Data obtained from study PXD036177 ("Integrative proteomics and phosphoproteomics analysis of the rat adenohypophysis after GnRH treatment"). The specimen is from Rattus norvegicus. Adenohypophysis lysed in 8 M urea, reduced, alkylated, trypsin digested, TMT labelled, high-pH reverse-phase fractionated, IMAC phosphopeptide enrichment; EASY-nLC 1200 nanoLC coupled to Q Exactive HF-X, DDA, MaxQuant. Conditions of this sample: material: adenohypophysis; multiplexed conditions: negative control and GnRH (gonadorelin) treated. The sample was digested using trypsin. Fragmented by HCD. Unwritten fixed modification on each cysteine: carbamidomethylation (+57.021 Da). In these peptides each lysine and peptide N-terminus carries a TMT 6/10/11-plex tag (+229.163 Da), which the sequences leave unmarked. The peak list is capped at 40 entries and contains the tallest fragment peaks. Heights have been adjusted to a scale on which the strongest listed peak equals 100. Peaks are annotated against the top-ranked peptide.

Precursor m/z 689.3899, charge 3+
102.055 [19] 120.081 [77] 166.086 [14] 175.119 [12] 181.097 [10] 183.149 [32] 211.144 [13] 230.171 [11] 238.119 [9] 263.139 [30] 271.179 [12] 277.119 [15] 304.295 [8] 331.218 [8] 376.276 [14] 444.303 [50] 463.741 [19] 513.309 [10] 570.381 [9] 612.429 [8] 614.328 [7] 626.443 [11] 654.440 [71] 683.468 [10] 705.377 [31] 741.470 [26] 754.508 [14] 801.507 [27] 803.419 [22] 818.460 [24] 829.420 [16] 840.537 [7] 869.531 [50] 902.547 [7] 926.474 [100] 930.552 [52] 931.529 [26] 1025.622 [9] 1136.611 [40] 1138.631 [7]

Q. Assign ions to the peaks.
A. y1 +R 175.119, y4 +YYI 614.328, y6 +SQ 829.420, y7 +P 926.474, y7++ 463.741, y9 +PL 1136.611, b1 +T 331.218, b2 +I 444.303, b4 +PI 654.440, b5 +F 801.507, b6 +E 930.552, y2-NH3 271.179, y13-NH3++ 803.419, a4 626.443, IP-CO internal 183.149, IP internal 211.144, FE internal 277.119, imm. E 102.055, imm. F 120.081, whole tag 230.171

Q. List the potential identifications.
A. TIPIFEPLPSQYYIR - near certain

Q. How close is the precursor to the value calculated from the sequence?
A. The computed m/z is 689.3890; the error is therefore +1.3 ppm.